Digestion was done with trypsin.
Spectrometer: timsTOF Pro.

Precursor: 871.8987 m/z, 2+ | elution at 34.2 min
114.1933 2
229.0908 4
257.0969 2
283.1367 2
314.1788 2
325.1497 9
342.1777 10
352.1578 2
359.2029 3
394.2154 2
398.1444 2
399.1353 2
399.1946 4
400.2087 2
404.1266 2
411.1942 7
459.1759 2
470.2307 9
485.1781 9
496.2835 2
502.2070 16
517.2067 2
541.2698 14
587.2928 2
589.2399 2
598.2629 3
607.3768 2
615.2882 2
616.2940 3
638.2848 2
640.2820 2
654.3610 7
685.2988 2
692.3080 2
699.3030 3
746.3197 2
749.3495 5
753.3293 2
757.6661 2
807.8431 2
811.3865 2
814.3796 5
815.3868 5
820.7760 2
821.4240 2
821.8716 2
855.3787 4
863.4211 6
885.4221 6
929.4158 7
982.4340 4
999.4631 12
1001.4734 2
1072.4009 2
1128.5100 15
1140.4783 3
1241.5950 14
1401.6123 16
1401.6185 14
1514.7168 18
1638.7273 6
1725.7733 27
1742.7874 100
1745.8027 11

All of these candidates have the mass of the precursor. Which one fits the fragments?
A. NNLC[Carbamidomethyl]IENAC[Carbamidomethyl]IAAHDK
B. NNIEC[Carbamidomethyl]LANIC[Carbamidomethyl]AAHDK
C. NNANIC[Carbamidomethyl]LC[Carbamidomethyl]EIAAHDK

A
A count of matched b and y ions gives 16 for A, 11 for B and 6 for C.

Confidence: high
Marked peaks:
* 229.0908 = b2+
* 314.1788 = a3+
* 325.1497 = b3-NH3+
* 342.1777 = b3+
* 399.1946 = y3+
* 470.2307 = y4+
* 485.1781 = b4-NH3+
* 502.2070 = b4+
* 517.2067 = internal-C[Carbamidomethyl]IEN
* 541.2698 = y5+
* 587.2928 = a5+
* 598.2629 = b5-NH3+
* 615.2882 = b5+
* 654.3610 = y6+
* 692.3080 = y12-H2O++
* 749.3495 = y13-NH3++
* 814.3796 = y7+
* 815.3868 = y7+ M+1
* 885.4221 = y8+
* 929.4158 = b8+
* 982.4340 = y9-NH3+
* 999.4631 = y9+
* 1072.4009 = b9-NH3+
* 1128.5100 = y10+
* 1241.5950 = y11+
* 1401.6185 = y12+
* 1514.7168 = y13+
* 1742.7874 = prec+